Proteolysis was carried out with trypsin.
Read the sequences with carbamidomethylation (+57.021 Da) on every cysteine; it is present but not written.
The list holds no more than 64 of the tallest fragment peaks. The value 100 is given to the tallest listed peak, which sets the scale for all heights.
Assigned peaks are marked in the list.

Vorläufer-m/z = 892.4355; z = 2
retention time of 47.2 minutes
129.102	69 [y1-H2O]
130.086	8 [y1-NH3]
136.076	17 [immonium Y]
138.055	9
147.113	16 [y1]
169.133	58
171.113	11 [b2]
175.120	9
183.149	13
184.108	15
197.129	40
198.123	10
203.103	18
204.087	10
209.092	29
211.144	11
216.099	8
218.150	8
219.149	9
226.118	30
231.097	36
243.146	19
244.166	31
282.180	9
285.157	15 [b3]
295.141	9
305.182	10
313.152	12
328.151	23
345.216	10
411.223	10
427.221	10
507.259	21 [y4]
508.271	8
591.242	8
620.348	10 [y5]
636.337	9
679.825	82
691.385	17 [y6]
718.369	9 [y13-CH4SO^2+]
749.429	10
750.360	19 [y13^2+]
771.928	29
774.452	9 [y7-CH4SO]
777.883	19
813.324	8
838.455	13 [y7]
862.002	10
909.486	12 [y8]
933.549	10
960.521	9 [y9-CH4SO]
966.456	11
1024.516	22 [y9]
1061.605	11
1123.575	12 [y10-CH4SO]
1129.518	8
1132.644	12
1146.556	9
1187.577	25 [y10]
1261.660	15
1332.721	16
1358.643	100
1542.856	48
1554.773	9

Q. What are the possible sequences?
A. LGNPSQYDAFAINM(ox)VK (prob. 0.99)

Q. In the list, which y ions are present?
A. y1, y4, y5, y6, y7, y8, y9, y10 and y13.

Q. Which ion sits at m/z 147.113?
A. That peak, m/z 147.113, is y1: the last residue (K), charge 1+.

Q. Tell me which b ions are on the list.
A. b2 and b3.

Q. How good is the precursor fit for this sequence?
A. Calculation gives m/z 892.4378, hence an error of -2.6 ppm.